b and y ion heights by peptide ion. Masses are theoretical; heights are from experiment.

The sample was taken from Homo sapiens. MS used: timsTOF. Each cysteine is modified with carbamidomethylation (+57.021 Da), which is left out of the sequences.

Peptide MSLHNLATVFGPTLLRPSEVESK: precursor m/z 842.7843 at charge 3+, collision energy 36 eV
469.223; 39 "b_4",
484.255; 75 "b_9++",
583.266; 62 "b_5",
696.350; 60 "b_6",
706.891; 100 "y_13++",
767.387; 36 "b_7",
775.383; 16 "y_7",
780.425; 49 "y_14++",
829.959; 59 "y_15++",
868.435; 49 "b_8",
916.002; 92 "y_17++",
967.503; 30 "b_9",
968.527; 18 "b_18++",
972.544; 59 "y_18++",
1029.565; 76 "y_19++",
1098.095; 30 "y_20++",
1114.571; 18 "b_10",
1147.104; 71 "b_21++"

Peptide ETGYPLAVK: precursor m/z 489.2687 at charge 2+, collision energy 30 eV
288.119; 71 "b_3",
317.218; 28 "y_3",
430.302; 67 "y_4",
527.355; 100 "y_5",
661.319; 29 "b_6",
690.419; 24 "y_6",
732.356; 48 "b_7",
747.440; 78 "y_7",
848.488; 69 "y_8"

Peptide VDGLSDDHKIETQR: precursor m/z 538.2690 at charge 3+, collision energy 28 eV
272.124; 42 "b_3",
303.178; 35 "y_2",
404.225; 57 "y_3",
456.257; 83 "y_7++",
472.240; 22 "b_5",
513.770; 49 "y_8++",
533.268; 51 "y_4",
571.283; 57 "y_9++",
587.267; 25 "b_6",
605.291; 61 "b_11++",
614.799; 53 "y_10++",
646.352; 59 "y_5",
671.341; 63 "y_11++",
699.852; 47 "y_12++",
757.366; 100 "y_13++",
774.447; 16 "y_6",
911.506; 23 "y_7",
1026.533; 25 "y_8"

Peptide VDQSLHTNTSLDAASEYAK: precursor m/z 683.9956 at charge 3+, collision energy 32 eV
343.161; 19 "b_3",
381.213; 19 "y_3",
427.698; 24 "y_8++",
430.193; 33 "b_4",
448.217; 19 "b_8++",
484.240; 29 "y_9++",
498.741; 20 "b_9++",
510.256; 15 "y_4",
527.756; 17 "y_10++",
542.257; 35 "b_10++",
543.277; 8 "b_5",
578.280; 25 "y_11++",
597.288; 42 "y_5",
598.799; 31 "b_11++",
656.312; 37 "b_12++",
668.325; 29 "y_6",
680.336; 18 "b_6",
691.831; 13 "b_13++",
727.350; 28 "b_14++",
739.362; 60 "y_7",
754.355; 22 "y_14++",
781.384; 14 "b_7",
810.897; 29 "y_15++",
835.387; 12 "b_16++",
854.389; 100 "y_8",
854.413; 18 "y_16++",
895.427; 22 "b_8",
918.442; 27 "y_17++",
952.437; 16 "b_18++",
967.473; 43 "y_9",
975.956; 34 "y_18++",
996.474; 12 "b_9",
1054.505; 13 "y_10",
1083.506; 13 "b_10",
1155.553; 21 "y_11",
1196.591; 7 "b_11",
1311.618; 8 "b_12",
1370.643; 7 "y_13",
1382.655; 16 "b_13"

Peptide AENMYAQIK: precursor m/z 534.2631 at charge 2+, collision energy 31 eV
260.197; 25 "y_2",
315.130; 44 "b_3",
388.255; 30 "y_3",
446.170; 17 "b_4",
459.293; 49 "y_4",
609.234; 24 "b_5",
622.356; 100 "y_5",
680.271; 26 "b_6",
753.396; 22 "y_6",
808.329; 26 "b_7",
867.439; 45 "y_7",
996.482; 33 "y_8"

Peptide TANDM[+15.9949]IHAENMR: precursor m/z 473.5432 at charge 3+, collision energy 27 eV
420.202; 74 "y_3",
549.245; 40 "y_4",
566.747; 82 "y_9++",
620.282; 79 "y_5",
623.769; 100 "y_10++",
659.287; 87 "y_11++",
757.341; 35 "y_6",
870.425; 75 "y_7"

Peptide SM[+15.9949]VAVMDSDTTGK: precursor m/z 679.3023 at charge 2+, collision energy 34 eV
235.075; 85 "b_2",
305.182; 61 "y_3",
334.143; 100 "b_3",
405.180; 89 "b_4",
406.230; 27 "y_4",
504.249; 49 "b_5",
608.289; 39 "y_6",
635.289; 76 "b_6",
723.316; 27 "y_7",
837.348; 34 "b_8",
854.356; 75 "y_8",
952.375; 56 "b_9",
953.424; 59 "y_9",
1024.462; 93 "y_10",
1123.530; 51 "y_11"

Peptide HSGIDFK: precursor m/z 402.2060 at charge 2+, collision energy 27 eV
225.098; 21 "b_2",
282.120; 25 "b_3",
294.181; 29 "y_2",
395.204; 53 "b_4",
409.208; 28 "y_3",
510.231; 100 "b_5",
522.292; 16 "y_4",
579.314; 30 "y_5",
657.299; 15 "b_6",
666.346; 46 "y_6"

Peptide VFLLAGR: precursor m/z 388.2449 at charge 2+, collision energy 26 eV
247.144; 6 "b_2",
360.228; 8 "b_3",
416.262; 13 "y_4",
529.346; 100 "y_5",
676.414; 41 "y_6"

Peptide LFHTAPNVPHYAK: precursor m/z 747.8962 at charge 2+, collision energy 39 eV
381.213; 72 "y_3",
398.219; 44 "b_3",
499.266; 67 "b_4",
570.303; 18 "b_5",
615.325; 58 "y_5",
714.393; 42 "y_6",
880.468; 58 "b_8",
925.489; 100 "y_8",
977.520; 41 "b_9",
996.526; 31 "y_9",
1097.574; 18 "y_10",
1114.579; 33 "b_10"

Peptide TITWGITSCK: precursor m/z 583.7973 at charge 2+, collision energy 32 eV
215.139; 39 "b_2",
307.143; 38 "y_2",
316.187; 24 "b_3",
394.175; 28 "y_3",
495.223; 39 "y_4",
502.266; 16 "b_4",
559.287; 11 "b_5",
608.307; 14 "y_5",
665.329; 100 "y_6",
672.372; 18 "b_6",
773.419; 18 "b_7",
851.408; 45 "y_7",
952.456; 32 "y_8",
1020.482; 21 "b_9"

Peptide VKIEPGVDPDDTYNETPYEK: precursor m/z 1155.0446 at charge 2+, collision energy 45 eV
470.297; 100 "b_4",
536.271; 57 "y_4",
637.319; 54 "y_5",
838.467; 45 "b_8",
1043.468; 26 "y_8",
1586.649; 30 "y_13"

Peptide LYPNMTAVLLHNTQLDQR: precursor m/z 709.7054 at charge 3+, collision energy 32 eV
277.155; 33 "b_2",
303.178; 20 "y_2",
374.207; 22 "b_3",
418.204; 17 "y_3",
437.723; 32 "y_7++",
506.252; 39 "y_8++",
531.289; 22 "y_4",
562.794; 43 "y_9++",
619.291; 32 "b_5",
619.336; 34 "y_10++",
659.347; 16 "y_5",
668.870; 37 "y_11++",
704.389; 19 "y_12++",
720.339; 23 "b_6",
754.913; 40 "y_13++",
760.395; 20 "y_6",
791.376; 14 "b_7",
820.433; 36 "y_14++",
855.456; 26 "b_15++",
874.438; 22 "y_7",
877.454; 32 "y_15++",
925.981; 100 "y_16++",
1007.512; 16 "y_17++",
1011.497; 26 "y_8",
1124.581; 11 "y_9",
1237.665; 12 "y_10",
1336.733; 9 "y_11"